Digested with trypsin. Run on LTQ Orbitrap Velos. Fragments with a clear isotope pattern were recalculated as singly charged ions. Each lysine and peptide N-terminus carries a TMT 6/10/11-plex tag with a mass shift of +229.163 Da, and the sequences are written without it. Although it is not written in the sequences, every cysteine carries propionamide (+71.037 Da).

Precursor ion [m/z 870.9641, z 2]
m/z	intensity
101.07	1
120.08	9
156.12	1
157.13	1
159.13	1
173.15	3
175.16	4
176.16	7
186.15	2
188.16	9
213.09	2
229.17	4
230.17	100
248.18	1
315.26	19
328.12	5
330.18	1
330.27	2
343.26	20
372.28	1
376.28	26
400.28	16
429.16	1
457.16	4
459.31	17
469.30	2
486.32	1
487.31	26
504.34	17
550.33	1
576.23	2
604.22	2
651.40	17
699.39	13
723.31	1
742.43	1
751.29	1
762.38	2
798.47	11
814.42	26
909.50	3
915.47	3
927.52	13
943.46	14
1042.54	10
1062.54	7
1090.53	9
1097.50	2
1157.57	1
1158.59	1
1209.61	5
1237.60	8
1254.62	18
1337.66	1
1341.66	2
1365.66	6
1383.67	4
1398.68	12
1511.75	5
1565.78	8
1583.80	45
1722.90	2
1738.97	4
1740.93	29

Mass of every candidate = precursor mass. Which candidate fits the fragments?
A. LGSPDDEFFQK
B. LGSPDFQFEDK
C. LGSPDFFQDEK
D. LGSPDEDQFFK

A, sequence LGSPDDEFFQK. The counts of b and y ions that match are 19 for A, 11 for B, 11 for C and 13 for D.

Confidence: 99%
Assigned peaks: 101.07 imm. Q, 120.08 imm. F, 213.09 PD internal, 230.17 cleaved tag, 315.26 a1, 328.12 PDD internal, 343.26 b1, 372.28 a2, 376.28 y1, 400.28 b2, 457.16 PDDE internal, 459.31 a3, 469.30 b3-H2O, 487.31 b3, 504.34 y2, 651.40 y3, 699.39 b5, 751.29 PDDEFF internal, 798.47 y4, 814.42 b6, 915.47 a7, 927.52 y5, 943.46 b7, 1042.54 y6, 1062.54 a8, 1090.53 b8, 1157.57 y7, 1209.61 a9, 1237.60 b9, 1254.62 y8, 1337.66 a10, 1341.66 y9, 1365.66 b10, 1398.68 y10, 1740.93 precursor